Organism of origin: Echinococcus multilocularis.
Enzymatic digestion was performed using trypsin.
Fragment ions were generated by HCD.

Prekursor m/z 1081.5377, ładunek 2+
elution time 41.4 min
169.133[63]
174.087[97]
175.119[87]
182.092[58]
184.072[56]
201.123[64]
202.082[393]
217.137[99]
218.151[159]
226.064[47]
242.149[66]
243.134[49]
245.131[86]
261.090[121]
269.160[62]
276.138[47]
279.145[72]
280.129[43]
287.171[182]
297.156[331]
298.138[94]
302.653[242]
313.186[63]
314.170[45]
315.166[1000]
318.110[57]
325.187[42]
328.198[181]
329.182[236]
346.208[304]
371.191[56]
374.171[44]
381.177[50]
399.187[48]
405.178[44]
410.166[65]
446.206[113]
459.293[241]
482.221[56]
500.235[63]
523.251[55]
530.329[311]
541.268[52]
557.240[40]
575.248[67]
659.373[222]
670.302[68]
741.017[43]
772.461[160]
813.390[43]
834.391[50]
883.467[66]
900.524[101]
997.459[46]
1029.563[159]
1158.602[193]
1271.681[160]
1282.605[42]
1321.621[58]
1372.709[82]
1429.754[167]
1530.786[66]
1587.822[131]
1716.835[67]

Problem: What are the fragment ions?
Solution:
218.151: y(2)
346.208: y(3)
459.293: y(4)
530.329: y(5)
659.373: y(6)
772.461: y(7)
1029.563: y(9)
1158.602: y(10)
1271.681: y(11)
1429.754: y(13)
1587.822: y(15)
202.082: b(2)
315.166: b(3)
446.206: b(4)
575.248: b(5)
201.123: y(2)-NH3
328.198: y(3)-H2O
329.182: y(3)-NH3
184.072: b(2)-H2O
297.156: b(3)-H2O
298.138: b(3)-NH3
557.240: b(5)-H2O
174.087: a(2)
287.171: a(3)
217.137: internal LM-CO
242.149: internal QL
243.134: internal LE
245.131: internal LM
261.090: internal ME
313.186: internal AIQ
314.170: internal LEA
318.110: internal MEG
371.191: internal EQL
500.235: internal LEEQ

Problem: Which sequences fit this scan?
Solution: NSLMEGTGTLEEQLEAIQAK
Confidence: almost certain, 99%

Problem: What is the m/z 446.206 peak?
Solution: What appears at m/z 446.206 is b(4), namely the first 4 residues (NSLM), charge 1+.

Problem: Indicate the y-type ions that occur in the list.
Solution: y2, y3, y4, y5, y6, y7, y9, y10, y11, y13 and y15.

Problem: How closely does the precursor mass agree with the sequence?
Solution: The calculated value is m/z 1081.5359, and the resulting error is +1.7 ppm.